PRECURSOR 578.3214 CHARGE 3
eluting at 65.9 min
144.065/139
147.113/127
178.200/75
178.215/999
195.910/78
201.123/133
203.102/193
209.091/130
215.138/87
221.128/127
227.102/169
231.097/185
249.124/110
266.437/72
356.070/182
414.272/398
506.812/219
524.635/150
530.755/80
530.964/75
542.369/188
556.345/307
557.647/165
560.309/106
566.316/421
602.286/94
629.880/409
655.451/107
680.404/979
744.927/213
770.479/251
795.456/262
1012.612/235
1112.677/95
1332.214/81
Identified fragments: 147.11 y1, 414.27 y4, 542.37 y5, 655.45 y6, 770.48 y7, 1012.61 y8, 506.81 y8++, 556.35 y9++, 629.88 y10++, 680.40 y11++, 744.93 y12++, 795.46 y13++, 144.07 b1, 227.10 b2-H2O, 530.76 b8-H2O++, 203.10 internal TE-CO, 221.13 internal TF-CO, 231.10 internal TE, 249.12 internal TF
Top candidate: [Acetyl]-TTETFVK[GG]DIKPGLK [confident]
Modified residues: acetylation on the N-terminus and a diglycine remnant of ubiquitin on K7
Calculated mass: 1731.9407 Da
Error: +1.0 ppm
Backbone bonds with an ion: 11 of 13
From protein: SOSS complex subunit B1 (NABP2, Q9BQ15)
Location: 2-15
Protein's organism: Homo sapiens
Neutral mass: 1731.942 Da

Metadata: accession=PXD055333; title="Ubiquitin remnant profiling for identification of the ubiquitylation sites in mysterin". The material is from Homo sapiens. Recorded for this sample: strain: HEK293T; material: cells; genotype: mysterin wild type overexpression; extract: K-ε-GG ubiquitin remnant peptide enrichment. Digest: trypsin. The fragmentation method was HCD, and the measurements were made on Orbitrap Fusion Lumos.